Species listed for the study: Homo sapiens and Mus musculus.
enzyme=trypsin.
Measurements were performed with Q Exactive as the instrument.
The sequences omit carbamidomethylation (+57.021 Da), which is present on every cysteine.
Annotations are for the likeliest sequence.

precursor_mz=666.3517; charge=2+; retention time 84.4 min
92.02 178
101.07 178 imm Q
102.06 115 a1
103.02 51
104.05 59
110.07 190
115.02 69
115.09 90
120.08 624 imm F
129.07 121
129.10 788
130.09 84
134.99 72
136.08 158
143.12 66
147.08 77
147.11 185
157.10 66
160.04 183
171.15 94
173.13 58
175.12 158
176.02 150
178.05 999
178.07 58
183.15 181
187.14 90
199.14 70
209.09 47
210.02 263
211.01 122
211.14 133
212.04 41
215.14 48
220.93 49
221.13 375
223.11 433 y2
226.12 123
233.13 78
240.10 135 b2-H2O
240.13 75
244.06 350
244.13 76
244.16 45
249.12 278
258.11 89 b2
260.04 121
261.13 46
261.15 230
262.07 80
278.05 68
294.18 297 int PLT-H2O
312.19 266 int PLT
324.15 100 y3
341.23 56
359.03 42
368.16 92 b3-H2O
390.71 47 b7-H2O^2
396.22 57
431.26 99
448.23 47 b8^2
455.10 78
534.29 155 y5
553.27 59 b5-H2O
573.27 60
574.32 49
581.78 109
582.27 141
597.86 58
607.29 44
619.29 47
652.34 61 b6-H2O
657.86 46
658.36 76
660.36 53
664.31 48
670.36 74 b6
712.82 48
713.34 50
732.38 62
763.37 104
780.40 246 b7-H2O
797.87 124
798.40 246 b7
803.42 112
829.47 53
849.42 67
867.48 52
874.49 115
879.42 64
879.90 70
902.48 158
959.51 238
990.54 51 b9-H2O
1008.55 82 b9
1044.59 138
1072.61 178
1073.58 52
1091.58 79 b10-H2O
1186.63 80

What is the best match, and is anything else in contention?
EQQKGVQPLTFG, 99%